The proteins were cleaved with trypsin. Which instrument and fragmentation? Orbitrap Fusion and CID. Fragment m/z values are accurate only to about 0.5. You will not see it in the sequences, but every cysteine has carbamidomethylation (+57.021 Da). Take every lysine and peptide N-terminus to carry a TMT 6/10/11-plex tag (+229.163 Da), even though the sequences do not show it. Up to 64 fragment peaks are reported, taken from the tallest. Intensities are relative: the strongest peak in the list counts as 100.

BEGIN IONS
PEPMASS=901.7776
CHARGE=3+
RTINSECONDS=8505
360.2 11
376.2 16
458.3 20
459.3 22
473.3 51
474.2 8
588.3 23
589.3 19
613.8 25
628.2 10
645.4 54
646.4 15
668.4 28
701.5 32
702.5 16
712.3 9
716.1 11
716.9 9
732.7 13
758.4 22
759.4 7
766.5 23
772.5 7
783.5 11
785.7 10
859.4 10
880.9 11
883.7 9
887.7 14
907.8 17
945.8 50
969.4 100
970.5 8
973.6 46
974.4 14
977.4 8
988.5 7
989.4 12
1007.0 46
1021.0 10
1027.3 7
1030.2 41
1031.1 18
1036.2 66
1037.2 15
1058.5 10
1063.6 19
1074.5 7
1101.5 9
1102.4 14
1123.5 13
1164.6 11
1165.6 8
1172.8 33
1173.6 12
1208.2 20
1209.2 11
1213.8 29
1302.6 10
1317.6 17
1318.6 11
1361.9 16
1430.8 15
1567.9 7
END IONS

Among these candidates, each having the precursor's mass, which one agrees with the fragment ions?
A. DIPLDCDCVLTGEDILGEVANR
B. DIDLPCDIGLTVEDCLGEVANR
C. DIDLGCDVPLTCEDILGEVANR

A.

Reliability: very strong
Interpreted peaks: {"y3": 360.2, "b2": 458.3, "y4": 459.3, "y5": 588.3, "y6": 645.4, "y6 isotope": 646.4, "b4": 668.4, "y7": 758.4, "y7 isotope": 759.4, "b11++": 766.5, "b5": 783.5, "b13++": 859.4, "y16++": 880.9, "b15++": 973.6, "b16-H2O++": 1021.0, "b16++": 1030.2, "b7": 1058.5, "y20++ or b18++": 1123.5, "b19++": 1172.8, "b20++": 1208.2, "b9": 1317.6, "b9 isotope": 1318.6, "b10": 1430.8}